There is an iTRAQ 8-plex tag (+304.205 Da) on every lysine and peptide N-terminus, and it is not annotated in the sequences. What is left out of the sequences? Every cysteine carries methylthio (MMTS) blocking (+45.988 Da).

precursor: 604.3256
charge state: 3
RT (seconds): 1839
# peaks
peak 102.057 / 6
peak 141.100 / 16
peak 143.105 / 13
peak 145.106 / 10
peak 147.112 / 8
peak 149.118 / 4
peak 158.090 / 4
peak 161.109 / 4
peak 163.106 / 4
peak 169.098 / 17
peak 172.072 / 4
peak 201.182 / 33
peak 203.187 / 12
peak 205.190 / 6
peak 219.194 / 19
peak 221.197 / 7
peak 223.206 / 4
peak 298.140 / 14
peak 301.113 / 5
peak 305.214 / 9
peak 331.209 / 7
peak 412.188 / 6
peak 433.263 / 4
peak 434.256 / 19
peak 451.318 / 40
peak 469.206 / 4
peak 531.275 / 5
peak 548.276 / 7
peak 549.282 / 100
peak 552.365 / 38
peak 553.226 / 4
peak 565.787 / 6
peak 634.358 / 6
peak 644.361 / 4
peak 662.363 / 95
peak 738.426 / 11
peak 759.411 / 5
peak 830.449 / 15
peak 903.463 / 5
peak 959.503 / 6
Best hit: EDLPAENGETK
Estimated probability: 99%
Not ruled out: none in contention
Modified residues: only the fixed ones
Theoretical neutral mass: 1809.9570 Da
Intensity explained: 67%
Species: Homo sapiens
Neutral mass: 1809.955 Da
Identified fragments: 169.10: internal PA | 172.07: internal NG | 298.14: internal PAE | 301.11: internal ENG | 305.21: cleaved tag | 434.26: b1 | 451.32: y1 | 469.21: internal PAENG | 531.28: b2-H2O | 549.28: b2 | 552.37: y2 | 644.36: b3-H2O | 662.36: b3 | 738.43: y4 | 759.41: b4 | 830.45: b5 | 959.50: b6

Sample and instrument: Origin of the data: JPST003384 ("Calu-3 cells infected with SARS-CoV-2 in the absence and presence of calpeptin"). Material from Homo sapiens was analysed. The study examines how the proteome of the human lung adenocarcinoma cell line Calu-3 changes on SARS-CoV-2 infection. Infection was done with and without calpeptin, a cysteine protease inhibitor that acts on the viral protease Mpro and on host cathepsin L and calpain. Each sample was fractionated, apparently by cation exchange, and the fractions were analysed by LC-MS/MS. The digestion used trypsin. Recorded on TripleTOF 5600.